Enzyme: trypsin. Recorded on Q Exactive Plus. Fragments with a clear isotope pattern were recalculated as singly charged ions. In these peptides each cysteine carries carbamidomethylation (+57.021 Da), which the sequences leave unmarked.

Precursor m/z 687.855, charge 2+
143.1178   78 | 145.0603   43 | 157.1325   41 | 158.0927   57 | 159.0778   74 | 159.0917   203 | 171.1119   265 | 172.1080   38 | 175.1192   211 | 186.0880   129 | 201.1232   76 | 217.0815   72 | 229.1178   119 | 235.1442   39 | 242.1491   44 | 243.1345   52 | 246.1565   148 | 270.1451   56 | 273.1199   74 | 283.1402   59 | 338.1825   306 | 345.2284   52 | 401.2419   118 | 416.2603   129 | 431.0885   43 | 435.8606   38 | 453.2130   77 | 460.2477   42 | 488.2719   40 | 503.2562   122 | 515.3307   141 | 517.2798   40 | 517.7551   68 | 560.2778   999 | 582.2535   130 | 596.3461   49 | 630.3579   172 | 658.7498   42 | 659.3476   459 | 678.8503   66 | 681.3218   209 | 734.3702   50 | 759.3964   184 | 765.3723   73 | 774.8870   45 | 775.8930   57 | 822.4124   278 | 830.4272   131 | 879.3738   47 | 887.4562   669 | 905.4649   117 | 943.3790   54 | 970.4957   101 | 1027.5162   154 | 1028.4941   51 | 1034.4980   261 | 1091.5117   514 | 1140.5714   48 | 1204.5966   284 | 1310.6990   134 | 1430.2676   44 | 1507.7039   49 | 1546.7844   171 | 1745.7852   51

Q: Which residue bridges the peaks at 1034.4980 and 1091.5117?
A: Taking the difference yields 57.0137, in agreement with glycine (G), residue mass 57.0215.

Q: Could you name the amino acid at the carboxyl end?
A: It is arginine (R).

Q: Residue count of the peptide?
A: Length: 14 residues.

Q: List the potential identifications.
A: VALGM[+15.9949]GAEDVGALR
P(correct): 99%

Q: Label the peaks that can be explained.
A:
m/z 887.4562: y9
m/z 1091.5117: y11
m/z 1204.5966: y12
m/z 171.1119: b2
m/z 1034.4980: y10
m/z 175.1192: y1
m/z 759.3964: y7
m/z 630.3579: y6
m/z 1027.5162: y11-CH4SO
m/z 515.3307: y5
m/z 830.4272: y8
m/z 416.2603: y4
m/z 970.4957: y10-CH4SO
m/z 143.1178: a2
m/z 517.7551: y10++
m/z 678.8503: p-H2O++
m/z 158.0927: y1-NH3
m/z 242.1491: int(ALG)

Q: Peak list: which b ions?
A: b2.

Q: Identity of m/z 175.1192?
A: m/z 175.1192, ion y1, the last residue (R), charge 1+.

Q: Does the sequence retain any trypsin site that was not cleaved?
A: No site was missed.